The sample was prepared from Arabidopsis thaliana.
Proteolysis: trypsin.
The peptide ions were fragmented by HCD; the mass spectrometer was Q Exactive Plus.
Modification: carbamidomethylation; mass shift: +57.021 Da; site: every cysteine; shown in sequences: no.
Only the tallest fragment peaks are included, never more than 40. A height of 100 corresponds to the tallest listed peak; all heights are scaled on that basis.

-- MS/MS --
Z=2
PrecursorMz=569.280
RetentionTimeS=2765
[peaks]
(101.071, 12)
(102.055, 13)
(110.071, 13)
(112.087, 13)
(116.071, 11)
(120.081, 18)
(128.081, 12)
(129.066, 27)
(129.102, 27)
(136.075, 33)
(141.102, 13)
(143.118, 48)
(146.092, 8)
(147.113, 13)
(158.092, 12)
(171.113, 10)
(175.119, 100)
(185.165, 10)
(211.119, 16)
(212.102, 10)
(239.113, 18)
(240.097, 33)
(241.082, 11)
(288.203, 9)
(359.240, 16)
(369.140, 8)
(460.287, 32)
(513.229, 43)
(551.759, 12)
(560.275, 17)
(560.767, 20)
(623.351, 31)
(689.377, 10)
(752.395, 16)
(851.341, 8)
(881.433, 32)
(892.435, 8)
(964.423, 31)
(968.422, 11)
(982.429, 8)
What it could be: {"QQEEYTALR": "99%"}
Calculated mass: 1136.5462 Da | Explained intensity: 52% | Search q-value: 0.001 | Protein match: Small ribosomal subunit protein uS2c (rps2, P56797) | Neutral mass: 1136.545 Da | Peptide ends: one end was not made by the enzyme
Ions assigned: [(175.119, "y(1)"), (136.075, "imm. Y"), (240.097, "b(2)-NH3"), (881.433, "y(7)"), (460.287, "y(4)"), (623.351, "y(5)"), (560.767, "precursor-NH3++"), (239.113, "b(2)-H2O"), (560.275, "precursor-H2O++"), (752.395, "y(6)"), (359.240, "y(3)"), (102.055, "imm. E"), (112.087, "imm. R-NH3"), (158.092, "y(1)-NH3"), (101.071, "a(1)"), (288.203, "y(2)"), (369.140, "b(3)-NH3")]